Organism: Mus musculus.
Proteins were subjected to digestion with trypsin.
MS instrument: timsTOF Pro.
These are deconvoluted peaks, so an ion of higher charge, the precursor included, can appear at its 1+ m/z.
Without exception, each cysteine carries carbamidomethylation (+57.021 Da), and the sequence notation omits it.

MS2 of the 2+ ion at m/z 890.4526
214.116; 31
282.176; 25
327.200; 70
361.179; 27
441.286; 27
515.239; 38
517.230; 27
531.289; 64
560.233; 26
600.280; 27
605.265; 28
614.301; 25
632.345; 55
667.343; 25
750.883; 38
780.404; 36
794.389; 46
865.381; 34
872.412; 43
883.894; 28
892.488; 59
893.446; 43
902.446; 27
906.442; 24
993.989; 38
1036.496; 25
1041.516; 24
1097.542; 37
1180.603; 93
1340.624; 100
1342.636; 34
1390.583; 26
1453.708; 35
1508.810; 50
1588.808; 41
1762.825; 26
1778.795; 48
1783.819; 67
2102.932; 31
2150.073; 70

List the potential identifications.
{"NVILCGGSSLFTGLEGR": "99%"}

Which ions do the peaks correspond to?
214.116 is b2; 327.200 is b3; 361.179 is y3; 531.289 is y5; 632.345 is y6; 892.488 is y8; 1180.603 is y12; 1340.624 is y13; 1453.708 is y14

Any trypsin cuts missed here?
No missed cleavages.

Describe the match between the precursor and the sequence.
Expected m/z 890.4565; deviation -4.4 ppm.

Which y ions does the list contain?
y3, y5, y6, y8, y12, y13 and y14.

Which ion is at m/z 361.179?
The peak at m/z 361.179 is y3: the last 3 residues (EGR), charge 1+.